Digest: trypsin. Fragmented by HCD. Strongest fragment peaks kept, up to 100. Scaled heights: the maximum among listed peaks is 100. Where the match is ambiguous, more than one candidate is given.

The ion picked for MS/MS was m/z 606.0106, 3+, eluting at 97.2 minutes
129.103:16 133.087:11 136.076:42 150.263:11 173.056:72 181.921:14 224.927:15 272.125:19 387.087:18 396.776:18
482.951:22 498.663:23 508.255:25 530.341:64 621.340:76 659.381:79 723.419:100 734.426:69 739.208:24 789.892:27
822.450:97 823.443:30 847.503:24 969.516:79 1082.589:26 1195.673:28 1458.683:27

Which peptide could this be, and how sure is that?
#1 [Carbamyl]-EVVHLILFYENRLK (confidence 99%)

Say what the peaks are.
y(11)++ at 723.419 | y(6) at 822.450 | y(5) at 659.381 | y(7) at 969.516 | b(5) at 621.340 | b(1) at 173.056 | b(6) at 734.426 | y(4) at 530.341 | immonium Y at 136.076 | y(9) at 1195.673 | y(8) at 1082.589 | b(4) at 508.255 | b(7) at 847.503 | b(2) at 272.125 | y(1)-H2O at 129.103

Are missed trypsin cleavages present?
The peptide has 1, after R12.

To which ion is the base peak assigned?
Peak m/z 723.419 -> y(11)++: the last 11 residues (HLILFYENRLK), charge 2+.

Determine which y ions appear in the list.
y4, y5, y6, y7, y8, y9 and y11.